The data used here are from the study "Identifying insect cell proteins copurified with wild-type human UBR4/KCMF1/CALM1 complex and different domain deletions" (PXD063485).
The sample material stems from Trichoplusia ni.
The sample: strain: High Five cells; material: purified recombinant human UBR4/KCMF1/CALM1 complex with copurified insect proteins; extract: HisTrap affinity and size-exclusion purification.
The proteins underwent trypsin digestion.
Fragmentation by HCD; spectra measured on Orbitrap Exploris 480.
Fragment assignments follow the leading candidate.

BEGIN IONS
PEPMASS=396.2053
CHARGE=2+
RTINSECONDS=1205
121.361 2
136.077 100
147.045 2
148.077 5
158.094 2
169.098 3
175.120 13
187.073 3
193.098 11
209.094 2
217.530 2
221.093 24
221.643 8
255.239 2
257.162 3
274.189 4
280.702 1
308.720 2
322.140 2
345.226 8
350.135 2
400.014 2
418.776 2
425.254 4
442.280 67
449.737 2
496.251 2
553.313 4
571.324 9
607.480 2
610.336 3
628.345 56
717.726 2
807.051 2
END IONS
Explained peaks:
  136.08 Y immonium
  158.09 y1-NH3
  169.10 int. PA
  175.12 y1
  187.07 int. GE
  193.10 a2
  221.09 b2
  221.64 y4++
  257.16 y2-NH3
  274.19 y2
  322.14 a3
  345.23 y3
  350.14 b3
  425.25 y4-NH3
  442.28 y4
  553.31 y5-H2O
  571.32 y5
  610.34 y6-H2O
  628.35 y6
Proposed sequence: YGEPAVR - 99%
PTMs: none
Molecular formula: C35H54N10O11
Precursor mass error: -1.6 ppm
Share of listed intensity explained: 92%
Cleavages seen: 6 of 6
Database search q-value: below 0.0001
From protein: 26S proteasome non-ATPase regulatory subunit 2 (LOC113499000, A0A7E5W4C9)
Residues: 697-703